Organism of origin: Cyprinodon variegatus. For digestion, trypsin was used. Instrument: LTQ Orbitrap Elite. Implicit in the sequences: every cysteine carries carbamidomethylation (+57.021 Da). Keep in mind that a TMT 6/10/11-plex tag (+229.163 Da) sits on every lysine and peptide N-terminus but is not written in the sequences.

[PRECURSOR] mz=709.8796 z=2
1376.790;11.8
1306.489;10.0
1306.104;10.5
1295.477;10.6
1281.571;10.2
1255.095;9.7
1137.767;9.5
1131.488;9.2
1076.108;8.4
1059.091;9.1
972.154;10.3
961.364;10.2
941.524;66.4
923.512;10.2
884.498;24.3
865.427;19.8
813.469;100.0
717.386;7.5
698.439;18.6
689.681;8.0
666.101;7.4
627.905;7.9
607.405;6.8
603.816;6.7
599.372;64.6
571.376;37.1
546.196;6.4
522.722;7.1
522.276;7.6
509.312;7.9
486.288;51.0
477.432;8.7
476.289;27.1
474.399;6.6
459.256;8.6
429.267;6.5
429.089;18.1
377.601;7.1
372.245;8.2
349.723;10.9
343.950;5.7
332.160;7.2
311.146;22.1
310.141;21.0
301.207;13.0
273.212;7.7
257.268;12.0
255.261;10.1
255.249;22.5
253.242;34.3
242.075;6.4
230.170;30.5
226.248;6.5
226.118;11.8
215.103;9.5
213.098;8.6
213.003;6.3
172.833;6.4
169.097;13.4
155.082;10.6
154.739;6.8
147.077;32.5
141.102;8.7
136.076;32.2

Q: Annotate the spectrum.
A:
y1 +Q 147.077
y2 +Y 310.141
b1 +A 301.207
b2 +A 372.245
b3 +G 429.267
b4 +G 486.288
b5 +I 599.372
b6 +V 698.439
b7 +D 813.469
b8 +A 884.498
b9 +G 941.524
b9-18 923.512
a1 273.212
a5 571.376
PA-28 internal 141.102
GP internal 155.082
PA internal 169.097
VD internal 215.103
AGP internal 226.118
PAY internal 332.160
immonium Y 136.076
cleaved tag 230.170

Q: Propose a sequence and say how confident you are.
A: AAGGIVDAGPAYQ
How sure: 99%

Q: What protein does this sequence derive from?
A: ATP synthase-coupling factor 6, mitochondrial (A0A3Q2EEA9), residues 58 to 70.